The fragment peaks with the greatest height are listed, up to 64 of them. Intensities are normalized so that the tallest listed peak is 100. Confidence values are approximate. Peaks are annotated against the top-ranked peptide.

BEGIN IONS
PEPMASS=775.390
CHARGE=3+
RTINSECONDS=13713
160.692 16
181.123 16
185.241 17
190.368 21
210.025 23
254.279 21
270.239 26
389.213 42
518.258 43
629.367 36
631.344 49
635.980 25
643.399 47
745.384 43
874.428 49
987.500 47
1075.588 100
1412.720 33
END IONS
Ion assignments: 389.213 [y3], 518.258 [y4], 629.367 [b6], 631.344 [y5], 745.384 [y6], 874.428 [y7], 987.500 [y8], 1075.588 [b10]
Suggested sequence: SPFLLAFIADMMLENIENQK (0.90)
Intensity explained: 62% | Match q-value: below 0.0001 | Neutral mass: 2323.148 Da | Residues the ladder does not order: S1-A6, F7-D10, N18-K20

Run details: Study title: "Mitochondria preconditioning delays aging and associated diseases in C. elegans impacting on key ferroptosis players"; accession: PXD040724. Sample origin: Caenorhabditis elegans. The study asks whether mild iron depletion, through frataxin silencing or the iron chelator bipyridine, protects C. elegans against hypoxia-, age- and proteotoxicity-induced neuromuscular decline, possibly by counteracting ferroptosis. Proteomics of worm lysates was used to examine the mechanism. Conditions of this sample: material: whole worms; extract: tryptic digest of worm lysate. The proteins had been digested by trypsin. Run on Q Exactive.